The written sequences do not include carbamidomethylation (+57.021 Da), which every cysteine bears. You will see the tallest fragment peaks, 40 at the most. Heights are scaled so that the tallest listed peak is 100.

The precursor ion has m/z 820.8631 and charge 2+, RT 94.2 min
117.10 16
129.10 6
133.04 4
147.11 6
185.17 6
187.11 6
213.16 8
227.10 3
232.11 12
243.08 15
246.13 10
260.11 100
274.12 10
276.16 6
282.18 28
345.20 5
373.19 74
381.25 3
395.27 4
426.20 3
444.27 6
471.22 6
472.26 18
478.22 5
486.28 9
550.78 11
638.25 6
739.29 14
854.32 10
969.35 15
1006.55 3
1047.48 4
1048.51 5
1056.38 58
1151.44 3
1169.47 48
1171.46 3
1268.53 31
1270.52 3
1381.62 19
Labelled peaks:
260.11  b2
373.19  b3
1056.38  y9
1169.47  y10
1268.53  y11
1381.62  y12
472.26  b4
969.35  y8
739.29  y6
232.11  a2
274.12  int CI
246.13  int CI-CO
854.32  y7
486.28  int CIVL
213.16  int IV
185.17  int IV-CO
638.25  y5
129.10  y1-H2O
147.11  y1
276.16  y2
478.22  y4
345.20  a3
133.04  immonium C(cam)
Putative peptide: VCIVLSDDTCSDEK 99%
Monoisotopic mass: 1639.7069 Da; Backbone bonds with an ion: 11 of 13; From protein: Transitional endoplasmic reticulum ATPase (VCP, P55072); Precursor neutral mass: 1639.712 Da; Residues the ladder does not order: V1-C2, S11-D12

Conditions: Sample species: Homo sapiens. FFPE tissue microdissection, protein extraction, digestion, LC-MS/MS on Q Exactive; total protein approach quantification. Fragmentation by HCD.